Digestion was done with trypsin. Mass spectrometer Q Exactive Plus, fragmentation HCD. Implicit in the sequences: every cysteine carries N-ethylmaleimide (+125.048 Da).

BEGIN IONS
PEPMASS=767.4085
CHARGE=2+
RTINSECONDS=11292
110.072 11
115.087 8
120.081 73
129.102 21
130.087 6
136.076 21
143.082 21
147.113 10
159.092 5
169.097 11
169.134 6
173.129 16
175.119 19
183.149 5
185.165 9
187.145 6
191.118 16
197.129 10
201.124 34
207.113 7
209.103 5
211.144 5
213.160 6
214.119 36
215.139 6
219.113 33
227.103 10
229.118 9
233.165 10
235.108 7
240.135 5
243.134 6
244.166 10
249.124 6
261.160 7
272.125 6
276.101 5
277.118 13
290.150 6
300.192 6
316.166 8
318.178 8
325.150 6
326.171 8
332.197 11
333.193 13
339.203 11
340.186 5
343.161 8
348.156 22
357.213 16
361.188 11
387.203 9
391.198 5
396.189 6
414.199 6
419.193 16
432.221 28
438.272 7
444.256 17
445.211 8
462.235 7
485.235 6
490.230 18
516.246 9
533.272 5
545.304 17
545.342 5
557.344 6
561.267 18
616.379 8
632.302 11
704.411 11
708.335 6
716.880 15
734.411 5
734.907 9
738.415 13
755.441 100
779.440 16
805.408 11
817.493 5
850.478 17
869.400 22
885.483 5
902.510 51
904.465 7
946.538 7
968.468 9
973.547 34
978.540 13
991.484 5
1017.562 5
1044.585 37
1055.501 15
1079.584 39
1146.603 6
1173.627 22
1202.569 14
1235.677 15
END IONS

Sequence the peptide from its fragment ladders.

In neutral form, the 2+ precursor at m/z 767.4085 has a mass of 1532.802 Da.

From the C-terminus, the y series, with water plus one proton (19.018) as its origin:
y1 147.113: +128.095 = K
y3 318.178: +171.065 = tentatively G + N, order unknown
y4 432.221: +114.043 = N
y5 545.304: +113.083 = L/I
y7 755.441: +210.137 = tentatively L/I + P, order unknown
y8 902.510: +147.069 = F
y9 973.547: +71.037 = A
y10 1044.585: +71.038 = A
y11 1173.627: +129.042 = E
From the last y ion to the whole peptide (MH+): 360.18 = a gap (residues unknown)

Reading the b ions from the N-terminus, with a proton (1.007) as the start:
b2 143.082: +142.075 = a mass that would fit A + A
b3 214.119: +71.037 = A
b4 361.188: +147.069 = F
b5 490.230: +129.042 = E
b6 561.267: +71.037 = A
b7 632.302: +71.035 = A

Partial sequence: [gap 142.075]AFEAAF[gap 210.137]LN[gap 171.065]K. L = Leu or Ile.

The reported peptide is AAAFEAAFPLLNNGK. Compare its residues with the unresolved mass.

- AA: calculated 142.074, observed 142.075
- PL: calculated 210.137, observed 210.137
- NG: calculated 171.064, observed 171.065
The peptide's calculated mass is 1532.799 Da.

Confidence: near certain, 99%
Assignments: a2 at 115.09 | F immonium at 120.08 | y1-H2O at 129.10 | y1-NH3 at 130.09 | b2 at 143.08 | y1 at 147.11 | b3 at 214.12 | int(EAA) at 272.13 | int(AAF) at 290.15 | int(AFP) at 316.17 | y3 at 318.18 | a4 at 333.19 | int(AFE) at 348.16 | b4 at 361.19 | int(AAFP) at 387.20 | int(AAFE) at 419.19 | y4 at 432.22 | int(PLLN) at 438.27 | a5 at 462.24 | b5 at 490.23 | a6 at 533.27 | y5 at 545.30 | b6 at 561.27 | b7 at 632.30 | y7-NH3 at 738.42 | y7 at 755.44 | y8-NH3 at 885.48 | y8 at 902.51 | y9 at 973.55 | y10 at 1044.59 | y11 at 1173.63